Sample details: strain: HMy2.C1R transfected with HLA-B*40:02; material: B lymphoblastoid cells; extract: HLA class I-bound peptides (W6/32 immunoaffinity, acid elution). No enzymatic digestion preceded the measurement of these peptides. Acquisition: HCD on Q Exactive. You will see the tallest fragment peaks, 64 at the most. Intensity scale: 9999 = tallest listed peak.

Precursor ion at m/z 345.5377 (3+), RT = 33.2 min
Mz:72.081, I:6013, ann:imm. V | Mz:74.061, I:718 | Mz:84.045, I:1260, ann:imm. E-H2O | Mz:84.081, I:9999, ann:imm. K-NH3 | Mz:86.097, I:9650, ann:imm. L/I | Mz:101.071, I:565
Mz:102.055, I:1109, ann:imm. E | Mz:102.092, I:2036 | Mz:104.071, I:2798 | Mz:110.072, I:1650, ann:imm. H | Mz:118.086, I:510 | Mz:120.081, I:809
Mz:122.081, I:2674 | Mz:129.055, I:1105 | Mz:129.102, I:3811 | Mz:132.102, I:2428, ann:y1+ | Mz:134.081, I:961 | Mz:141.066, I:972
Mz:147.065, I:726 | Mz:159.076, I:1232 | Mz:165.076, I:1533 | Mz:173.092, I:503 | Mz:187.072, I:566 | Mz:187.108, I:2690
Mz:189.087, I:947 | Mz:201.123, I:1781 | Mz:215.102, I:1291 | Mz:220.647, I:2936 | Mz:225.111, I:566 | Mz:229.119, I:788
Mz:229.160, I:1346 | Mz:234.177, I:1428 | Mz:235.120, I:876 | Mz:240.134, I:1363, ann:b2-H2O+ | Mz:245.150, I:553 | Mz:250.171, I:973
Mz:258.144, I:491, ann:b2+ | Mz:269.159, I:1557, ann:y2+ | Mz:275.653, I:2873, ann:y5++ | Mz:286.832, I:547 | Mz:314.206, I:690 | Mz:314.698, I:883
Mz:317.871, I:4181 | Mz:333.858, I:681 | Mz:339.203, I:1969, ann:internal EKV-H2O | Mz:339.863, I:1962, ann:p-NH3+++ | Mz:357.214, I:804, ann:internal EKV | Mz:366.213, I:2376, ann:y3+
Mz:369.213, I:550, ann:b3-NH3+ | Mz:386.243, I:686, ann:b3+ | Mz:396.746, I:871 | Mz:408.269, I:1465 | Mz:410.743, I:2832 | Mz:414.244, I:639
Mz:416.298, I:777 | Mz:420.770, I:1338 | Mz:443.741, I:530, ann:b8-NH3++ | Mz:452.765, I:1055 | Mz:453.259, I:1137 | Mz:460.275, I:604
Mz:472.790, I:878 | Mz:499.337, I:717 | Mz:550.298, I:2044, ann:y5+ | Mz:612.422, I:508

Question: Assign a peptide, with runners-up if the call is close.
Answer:
- KEKVPSPHL - very strong

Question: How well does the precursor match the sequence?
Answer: That is an error of -0.7 ppm, since the calculated m/z is 345.5380.

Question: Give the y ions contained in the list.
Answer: y1, y2, y3 and y5.

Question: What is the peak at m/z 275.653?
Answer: The annotation at m/z 275.653 is y5++, which stands for the last 5 residues (PSPHL), charge 2+.